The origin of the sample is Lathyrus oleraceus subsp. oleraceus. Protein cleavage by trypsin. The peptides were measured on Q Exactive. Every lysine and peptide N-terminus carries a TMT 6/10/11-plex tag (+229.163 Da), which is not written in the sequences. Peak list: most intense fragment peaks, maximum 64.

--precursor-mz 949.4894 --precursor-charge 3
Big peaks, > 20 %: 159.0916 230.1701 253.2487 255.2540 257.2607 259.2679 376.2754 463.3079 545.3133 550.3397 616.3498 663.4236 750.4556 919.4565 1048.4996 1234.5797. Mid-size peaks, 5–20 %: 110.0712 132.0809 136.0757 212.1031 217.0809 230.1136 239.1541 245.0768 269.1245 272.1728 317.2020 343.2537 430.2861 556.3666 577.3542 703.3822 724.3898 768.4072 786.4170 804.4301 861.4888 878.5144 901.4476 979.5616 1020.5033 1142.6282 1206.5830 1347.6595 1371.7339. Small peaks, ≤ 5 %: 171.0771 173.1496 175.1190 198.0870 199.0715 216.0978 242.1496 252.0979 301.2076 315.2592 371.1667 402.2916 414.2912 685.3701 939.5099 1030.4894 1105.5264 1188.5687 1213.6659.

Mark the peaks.
y1 +K: 376.2754
y2 +S: 463.3079
y3 +S: 550.3397
y4 +L: 663.4236
y5 +S: 750.4556
y6 +Q: 878.5144
y7 +T: 979.5616
y8 +Y: 1142.6282
y9 +A: 1213.6659
y11 +GT: 1371.7339
b1 +S: 317.2020
b2 +I: 430.2861
b3 +D: 545.3133
b4 +A: 616.3498
b5 +S: 703.3822
b6 +T: 804.4301
b7 +D: 919.4565
b8 +E: 1048.4996
b9 +W: 1234.5797
b10 +L: 1347.6595
y6-NH3: 861.4888
b5-H2O: 685.3701
b6-H2O: 786.4170
b7-H2O: 901.4476
b8-H2O: 1030.4894
a2: 402.2916
a8: 1020.5033
a9: 1206.5830
int QS-H2O: 198.0870
int TD-H2O: 199.0715
int TQ-H2O: 212.1031
int QS: 216.0978
int TD: 217.0809
int TQ: 230.1136
int LQ: 242.1496
int DE: 245.0768
immonium Y: 136.0757
immonium W: 159.0916
intact tag: 230.1701

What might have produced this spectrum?
SIDASTDEWLQGTAYTQSLSSK
Posterior probability: 99%